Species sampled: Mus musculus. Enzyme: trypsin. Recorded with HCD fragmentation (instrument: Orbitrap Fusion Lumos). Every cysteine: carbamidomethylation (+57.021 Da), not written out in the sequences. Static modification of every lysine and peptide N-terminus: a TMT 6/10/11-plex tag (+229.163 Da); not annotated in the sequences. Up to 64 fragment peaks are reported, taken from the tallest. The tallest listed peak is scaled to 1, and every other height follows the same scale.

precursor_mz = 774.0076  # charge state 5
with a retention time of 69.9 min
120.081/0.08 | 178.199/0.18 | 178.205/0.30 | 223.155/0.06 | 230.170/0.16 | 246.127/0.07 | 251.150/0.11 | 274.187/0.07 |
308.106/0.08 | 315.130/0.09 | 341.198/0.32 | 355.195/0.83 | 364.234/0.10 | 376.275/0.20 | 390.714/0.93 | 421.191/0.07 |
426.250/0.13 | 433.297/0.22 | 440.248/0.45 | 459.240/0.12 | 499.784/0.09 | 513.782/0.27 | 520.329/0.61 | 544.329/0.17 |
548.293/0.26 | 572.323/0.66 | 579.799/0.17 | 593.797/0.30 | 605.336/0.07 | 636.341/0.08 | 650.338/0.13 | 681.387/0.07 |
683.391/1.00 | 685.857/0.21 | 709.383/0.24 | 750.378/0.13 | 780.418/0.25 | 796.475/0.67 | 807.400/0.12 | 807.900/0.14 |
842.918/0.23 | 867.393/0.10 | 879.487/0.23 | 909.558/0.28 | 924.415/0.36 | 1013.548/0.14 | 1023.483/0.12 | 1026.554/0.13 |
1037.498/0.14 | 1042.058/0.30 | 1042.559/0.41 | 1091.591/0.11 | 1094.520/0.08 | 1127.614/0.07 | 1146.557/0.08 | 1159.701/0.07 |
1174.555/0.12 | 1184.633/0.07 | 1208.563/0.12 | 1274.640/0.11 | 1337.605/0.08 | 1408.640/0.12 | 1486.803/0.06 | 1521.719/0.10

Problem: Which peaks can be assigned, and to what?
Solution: 120.081 imm F, 223.155 int LH-CO, 230.170 whole tag, 251.150 int LH, 308.106 int FC, 315.130 int AEN, 355.195 b4++, 364.234 int IHL, 376.275 y1, 390.714 b5++, 421.191 int FCL, 433.297 y2, 440.248 b6++, 459.240 b2, 513.782 b7++, 520.329 y3, 544.329 a3, 572.323 b3, 593.797 b8++, 650.338 b9++, 681.387 a4, 683.391 y4, 685.857 b10++, 709.383 b4, 750.378 b11++, 780.418 b5, 796.475 y5, 807.400 b12++, 807.900 b12++ iso1, 842.918 b13++, 879.487 b6, 909.558 y6, 1013.548 y16++, 1026.554 b7, 1042.058 y17++, 1042.559 y17++ iso1, 1091.591 y18++, 1159.701 y8, 1486.803 y11

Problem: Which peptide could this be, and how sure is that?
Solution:
#1 DNLHAVFCLAENAVGPNATRPDDIHLLYSGK [0.99]

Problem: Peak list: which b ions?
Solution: b2, b3, b4, b5, b6, b7, b8, b9, b10, b11, b12 and b13.

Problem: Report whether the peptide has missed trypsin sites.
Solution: None.

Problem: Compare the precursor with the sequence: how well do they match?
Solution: Since the calculated m/z is 774.0070, the error works out to +0.8 ppm.

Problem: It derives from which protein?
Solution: Probable aminopeptidase NPEPL1 (Npepl1, Q6NSR8), residues 304 to 334.